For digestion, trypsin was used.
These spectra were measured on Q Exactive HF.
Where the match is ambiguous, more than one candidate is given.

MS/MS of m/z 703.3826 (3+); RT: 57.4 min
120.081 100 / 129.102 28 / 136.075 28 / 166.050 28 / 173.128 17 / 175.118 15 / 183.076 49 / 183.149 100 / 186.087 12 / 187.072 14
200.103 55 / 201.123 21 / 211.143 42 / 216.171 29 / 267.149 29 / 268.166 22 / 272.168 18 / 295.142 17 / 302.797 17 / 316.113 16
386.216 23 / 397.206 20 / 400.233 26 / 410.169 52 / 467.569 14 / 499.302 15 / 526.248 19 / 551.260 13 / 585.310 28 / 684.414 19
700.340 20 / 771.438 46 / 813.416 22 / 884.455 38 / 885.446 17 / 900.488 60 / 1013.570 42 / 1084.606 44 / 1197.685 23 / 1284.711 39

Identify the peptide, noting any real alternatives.
#1 AQPLGEEVSLAIESGKINPR, 99%

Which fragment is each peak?
900.488 y8 | 200.103 b2 | 183.076 b2-NH3 | 771.438 y7 | 1084.606 y10 | 1013.570 y9 | 1284.711 y12 | 1197.685 y11 | 386.216 y3 | 268.166 int. PLG | 397.206 int. PLGE | 684.414 y6 | 526.248 int. PLGEE | 272.168 y2 | 316.113 int. GEE | 175.118 y1 | 499.302 y4